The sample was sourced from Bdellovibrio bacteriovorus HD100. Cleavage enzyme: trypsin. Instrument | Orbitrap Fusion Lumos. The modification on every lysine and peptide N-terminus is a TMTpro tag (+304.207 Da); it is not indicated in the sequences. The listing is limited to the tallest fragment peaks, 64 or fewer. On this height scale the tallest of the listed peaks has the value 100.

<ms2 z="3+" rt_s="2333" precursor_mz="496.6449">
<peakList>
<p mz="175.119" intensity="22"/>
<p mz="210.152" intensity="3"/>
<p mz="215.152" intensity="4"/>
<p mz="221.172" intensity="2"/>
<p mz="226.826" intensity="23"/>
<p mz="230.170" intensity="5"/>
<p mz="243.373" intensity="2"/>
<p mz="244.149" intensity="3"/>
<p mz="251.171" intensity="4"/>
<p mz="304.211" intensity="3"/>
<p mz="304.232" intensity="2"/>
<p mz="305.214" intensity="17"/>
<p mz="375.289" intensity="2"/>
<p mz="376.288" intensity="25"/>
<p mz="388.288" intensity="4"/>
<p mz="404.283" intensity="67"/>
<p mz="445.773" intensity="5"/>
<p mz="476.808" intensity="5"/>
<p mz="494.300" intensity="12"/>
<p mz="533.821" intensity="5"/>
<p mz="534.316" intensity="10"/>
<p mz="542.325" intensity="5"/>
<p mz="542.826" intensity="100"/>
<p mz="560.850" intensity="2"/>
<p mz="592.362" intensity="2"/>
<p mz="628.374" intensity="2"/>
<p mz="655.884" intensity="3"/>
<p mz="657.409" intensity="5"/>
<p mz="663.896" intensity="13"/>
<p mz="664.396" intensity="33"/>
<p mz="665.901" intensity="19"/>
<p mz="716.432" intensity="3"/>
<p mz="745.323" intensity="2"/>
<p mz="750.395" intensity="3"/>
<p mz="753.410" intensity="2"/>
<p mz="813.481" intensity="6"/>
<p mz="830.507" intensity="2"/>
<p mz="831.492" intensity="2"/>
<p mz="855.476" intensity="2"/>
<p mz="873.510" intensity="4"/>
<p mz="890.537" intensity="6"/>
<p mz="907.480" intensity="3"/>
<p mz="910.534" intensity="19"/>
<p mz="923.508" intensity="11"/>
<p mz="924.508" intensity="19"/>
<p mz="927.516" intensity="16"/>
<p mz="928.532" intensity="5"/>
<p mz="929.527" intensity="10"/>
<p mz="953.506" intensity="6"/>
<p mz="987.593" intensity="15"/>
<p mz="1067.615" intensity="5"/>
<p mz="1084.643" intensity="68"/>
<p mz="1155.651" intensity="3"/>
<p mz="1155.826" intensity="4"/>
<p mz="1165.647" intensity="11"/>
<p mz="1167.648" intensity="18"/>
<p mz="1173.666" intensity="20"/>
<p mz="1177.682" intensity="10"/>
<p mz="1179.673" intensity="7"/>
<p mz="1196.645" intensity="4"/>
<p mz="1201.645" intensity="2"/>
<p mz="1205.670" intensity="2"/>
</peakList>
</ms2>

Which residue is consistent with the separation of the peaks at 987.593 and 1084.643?
The peaks are 97.050 apart, matching proline (P) with residue mass 97.053.

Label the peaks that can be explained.
175.119 [y1] | 890.537 [y5] | 445.773 [y5^2] | 987.593 [y6] | 494.300 [y6^2] | 1084.643 [y7] | 542.826 [y7^2] | 404.283 [b1] | 657.409 [b7^2] | 873.510 [y5-NH3] | 1067.615 [y7-NH3] | 533.821 [y7-H2O^2] | 534.316 [y7-NH3^2] | 376.288 [a1] | 813.481 [internal PPKAD] | 910.534 [internal PPPKAD] | 305.214 [tag ion]

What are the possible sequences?
VPPPKADR, fairly confident, 95%

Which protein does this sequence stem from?
Elongation factor 4 (lepA, P60930), residues 182 to 189.